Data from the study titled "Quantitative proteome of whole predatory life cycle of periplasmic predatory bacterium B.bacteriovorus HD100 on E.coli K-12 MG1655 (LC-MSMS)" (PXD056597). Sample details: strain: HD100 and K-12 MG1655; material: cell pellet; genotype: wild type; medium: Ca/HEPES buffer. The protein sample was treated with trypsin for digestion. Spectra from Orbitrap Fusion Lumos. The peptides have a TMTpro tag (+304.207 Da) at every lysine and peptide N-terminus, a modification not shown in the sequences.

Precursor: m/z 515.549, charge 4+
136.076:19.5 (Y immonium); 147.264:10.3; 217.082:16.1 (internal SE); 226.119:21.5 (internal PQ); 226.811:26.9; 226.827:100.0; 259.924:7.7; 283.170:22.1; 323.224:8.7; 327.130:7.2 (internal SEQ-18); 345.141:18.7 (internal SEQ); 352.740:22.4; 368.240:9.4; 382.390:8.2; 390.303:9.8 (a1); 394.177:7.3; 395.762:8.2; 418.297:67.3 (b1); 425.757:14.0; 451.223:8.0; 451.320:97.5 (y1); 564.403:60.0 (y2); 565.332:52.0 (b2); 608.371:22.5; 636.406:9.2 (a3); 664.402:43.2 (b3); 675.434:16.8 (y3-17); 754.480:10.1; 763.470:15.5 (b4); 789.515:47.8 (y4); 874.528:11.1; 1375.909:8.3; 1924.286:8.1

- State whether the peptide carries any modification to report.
  Yes, the peptide has oxidation on M2.

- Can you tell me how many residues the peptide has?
  Number of residues: 12.

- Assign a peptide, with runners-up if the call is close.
  LM[Oxidation]VVSEQYPQLK
Chance of being right: 0.99
Next best: nothing close